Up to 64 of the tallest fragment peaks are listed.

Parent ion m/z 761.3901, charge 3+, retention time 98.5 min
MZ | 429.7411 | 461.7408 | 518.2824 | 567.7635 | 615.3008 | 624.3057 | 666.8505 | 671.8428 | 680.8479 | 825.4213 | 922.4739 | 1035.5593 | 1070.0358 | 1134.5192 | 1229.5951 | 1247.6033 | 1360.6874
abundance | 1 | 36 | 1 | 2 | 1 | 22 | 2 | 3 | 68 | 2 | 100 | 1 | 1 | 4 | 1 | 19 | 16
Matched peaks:
825.42 → y7
922.47 → y8
461.74 → y8^2+
1035.56 → y9
518.28 → y9^2+
1134.52 → b9
1247.60 → b10
1360.69 → b11
429.74 → y8-64^2+
1229.60 → b10-18
First choice: ELFQEMNIELIPPYM[Oxidation]IASK
ID confidence: 60%

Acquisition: Material from Mus musculus was analysed. The digestion used trypsin. Spectra were acquired by CID fragmentation; the instrument was Orbitrap Fusion Lumos.